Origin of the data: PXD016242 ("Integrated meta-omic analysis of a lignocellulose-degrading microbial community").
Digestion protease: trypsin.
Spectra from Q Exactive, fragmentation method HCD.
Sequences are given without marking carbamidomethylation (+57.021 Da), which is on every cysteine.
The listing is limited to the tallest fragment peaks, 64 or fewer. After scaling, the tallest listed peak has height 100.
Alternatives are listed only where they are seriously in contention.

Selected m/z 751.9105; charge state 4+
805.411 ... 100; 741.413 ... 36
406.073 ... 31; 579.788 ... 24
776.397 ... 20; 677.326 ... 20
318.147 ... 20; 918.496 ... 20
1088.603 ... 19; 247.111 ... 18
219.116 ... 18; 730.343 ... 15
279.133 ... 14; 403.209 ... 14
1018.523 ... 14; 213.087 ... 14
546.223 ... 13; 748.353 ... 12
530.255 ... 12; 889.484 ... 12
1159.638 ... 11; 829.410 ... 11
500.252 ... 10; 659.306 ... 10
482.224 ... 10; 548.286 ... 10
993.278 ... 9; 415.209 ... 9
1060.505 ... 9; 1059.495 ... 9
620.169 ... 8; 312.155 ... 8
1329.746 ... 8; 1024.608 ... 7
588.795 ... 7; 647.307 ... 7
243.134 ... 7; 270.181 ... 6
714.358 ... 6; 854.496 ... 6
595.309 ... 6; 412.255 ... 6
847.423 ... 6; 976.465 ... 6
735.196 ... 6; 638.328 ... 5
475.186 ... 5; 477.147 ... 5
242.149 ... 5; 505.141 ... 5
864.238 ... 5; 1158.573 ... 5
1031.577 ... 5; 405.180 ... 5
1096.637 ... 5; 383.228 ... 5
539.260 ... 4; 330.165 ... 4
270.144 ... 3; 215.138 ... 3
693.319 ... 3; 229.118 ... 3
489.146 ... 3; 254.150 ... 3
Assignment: M(ox)VASIETVETVVTSIVGIAGLIPTM(ox)EAIK, 90%
Mods: oxidation on M1 and oxidation on M25
Explained intensity: 61%
Bond coverage: 13 of 28
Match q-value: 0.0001
Precursor neutral mass: 3003.613 Da
Residues whose order the peaks leave open: M1-V2, I5-E6, T10-V16, G17-I18, P23-K29
Marked peaks:
- 805.41: y7
- 741.41: y7-CH4SO
- 318.15: b3
- 918.50: y8
- 1088.60: y10
- 247.11: b2
- 219.12: a2
- 730.34: b7-H2O
- 403.21: y7^2
- 546.22: PTM(ox)EA internal
- 748.35: b7
- 1159.64: y11
- 829.41: b8-H2O
- 500.25: b5-H2O
- 659.31: PTM(ox)EAI internal
- 1060.51: b10-H2O iso1
- 1059.50: b10-H2O
- 312.16: SIE-H2O internal
- 1329.75: y13
- 1024.61: y10-CH4SO
- 647.31: b6
- 243.13: IE internal
- 270.18: IVG internal
- 854.50: y8-CH4SO
- 847.42: b8
- 976.47: b9
- 475.19: PTM(ox)E internal
- 242.15: GIA internal
- 1158.57: b11-H2O
- 1031.58: y9
- 405.18: b4
- 330.17: SIE internal
- 215.14: IE-CO internal
- 229.12: VE internal
- 254.15: b3-CH4SO